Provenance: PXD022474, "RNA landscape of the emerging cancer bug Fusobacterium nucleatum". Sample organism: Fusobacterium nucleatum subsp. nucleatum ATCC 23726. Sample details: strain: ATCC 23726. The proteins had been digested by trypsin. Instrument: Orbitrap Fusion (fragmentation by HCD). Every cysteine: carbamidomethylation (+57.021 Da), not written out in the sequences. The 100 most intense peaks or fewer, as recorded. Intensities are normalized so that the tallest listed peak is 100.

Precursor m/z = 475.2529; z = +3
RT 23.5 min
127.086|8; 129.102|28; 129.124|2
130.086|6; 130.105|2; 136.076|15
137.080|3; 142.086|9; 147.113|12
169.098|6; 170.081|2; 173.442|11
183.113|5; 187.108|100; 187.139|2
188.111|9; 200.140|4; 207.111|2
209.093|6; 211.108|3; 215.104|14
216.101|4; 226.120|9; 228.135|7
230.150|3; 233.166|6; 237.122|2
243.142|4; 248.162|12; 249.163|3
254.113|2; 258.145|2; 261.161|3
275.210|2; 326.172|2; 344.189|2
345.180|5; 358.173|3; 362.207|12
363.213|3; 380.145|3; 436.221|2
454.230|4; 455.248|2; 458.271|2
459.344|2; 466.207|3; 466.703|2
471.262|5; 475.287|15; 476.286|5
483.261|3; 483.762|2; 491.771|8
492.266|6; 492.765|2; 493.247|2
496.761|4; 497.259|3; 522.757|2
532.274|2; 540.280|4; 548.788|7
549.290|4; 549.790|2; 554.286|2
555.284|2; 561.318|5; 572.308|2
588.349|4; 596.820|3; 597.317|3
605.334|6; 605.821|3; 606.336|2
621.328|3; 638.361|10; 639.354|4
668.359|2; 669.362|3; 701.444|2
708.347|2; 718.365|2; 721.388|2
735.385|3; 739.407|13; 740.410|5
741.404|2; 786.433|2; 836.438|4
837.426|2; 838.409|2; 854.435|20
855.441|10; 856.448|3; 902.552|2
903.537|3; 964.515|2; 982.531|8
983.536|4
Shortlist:
- DVLNKDTYLNTK [99%]
Mods: none; Theoretical neutral mass: 1422.7355 Da; Taxon: Fusobacterium nucleatum; Neutral mass: 1422.737 Da; Residues the ladder does not order: D1-V2, Y8-L9
Fragment annotation:
- y_1-H2O, 129.102
- y_1-NH3, 130.086
- y_1-H2O M+1, 130.105
- imm(Y), 136.076
- imm(Y) M+1, 137.080
- y_1, 147.113
- a_2, 187.108
- a_2 M+1, 188.111
- internal-LN-CO, 200.140
- b_2, 215.104
- internal-NT, 216.101
- internal-LN, 228.135
- y_2-H2O, 230.150
- y_2, 248.162
- y_2 M+1, 249.163
- y_3-H2O, 344.189
- y_3-NH3, 345.180
- internal-NKD, 358.173
- y_3, 362.207
- y_3 M+1, 363.213
- y_4-NH3, 458.271
- internal-LNKD, 471.262
- y_8-NH3 2+, 483.261
- y_8-NH3 2+ M+1, 483.762
- y_8 2+, 491.771
- y_9-NH3 2+, 540.280
- y_9 2+, 548.788
- y_9 2+ M+1, 549.290
- y_9 2+ M+2, 549.790
- y_10-NH3 2+, 596.820
- y_10-NH3 2+ M+1, 597.317
- y_10 2+, 605.334
- y_5-NH3, 621.328
- y_5, 638.361
- y_6-H2O, 721.388
- y_6, 739.407
- y_6 M+1, 740.410
- y_7-H2O, 836.438
- y_7, 854.435
- y_7 M+1, 855.441
- y_7 M+2, 856.448
- y_8-H2O, 964.515
- y_8, 982.531
- y_8 M+1, 983.536